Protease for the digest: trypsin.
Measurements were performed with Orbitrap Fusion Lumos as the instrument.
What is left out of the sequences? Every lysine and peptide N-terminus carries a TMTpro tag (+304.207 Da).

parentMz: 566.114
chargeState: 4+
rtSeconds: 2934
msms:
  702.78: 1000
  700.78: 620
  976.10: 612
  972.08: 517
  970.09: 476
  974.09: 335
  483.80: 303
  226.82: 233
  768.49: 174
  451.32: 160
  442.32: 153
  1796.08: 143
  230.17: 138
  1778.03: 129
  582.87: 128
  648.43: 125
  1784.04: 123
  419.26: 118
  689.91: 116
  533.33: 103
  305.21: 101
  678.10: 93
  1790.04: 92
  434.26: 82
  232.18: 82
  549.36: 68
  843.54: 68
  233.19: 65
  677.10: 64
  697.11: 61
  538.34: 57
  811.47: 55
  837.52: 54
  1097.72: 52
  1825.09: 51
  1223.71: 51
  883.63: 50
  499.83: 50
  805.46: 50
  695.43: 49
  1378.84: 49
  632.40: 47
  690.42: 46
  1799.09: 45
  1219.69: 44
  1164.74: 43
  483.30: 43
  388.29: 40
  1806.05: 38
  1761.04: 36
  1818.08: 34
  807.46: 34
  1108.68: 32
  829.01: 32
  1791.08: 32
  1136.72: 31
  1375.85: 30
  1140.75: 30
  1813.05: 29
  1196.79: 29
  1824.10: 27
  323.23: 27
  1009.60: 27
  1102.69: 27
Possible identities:
#1 NKDVVVDKK (prob. 99%)
Modifications: only the fixed ones
Calculated mass: 2260.4261 Da
Intensity explained: 22%
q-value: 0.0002
Measured neutral mass: 2260.427 Da
Order not shown by the fragments: K2-D3
Assignments: 483.80 b3^2; 451.32 y1; 442.32 y2^2; 582.87 b5^2; 648.43 y6^2; 419.26 b1; 689.91 b7^2; 533.33 b4^2; 305.21 whole tag; 549.36 y4^2; 1097.72 y4; 883.63 y2; 499.83 y3^2; 1378.84 b7; 632.40 b6^2; 1164.74 b5; 1196.79 y5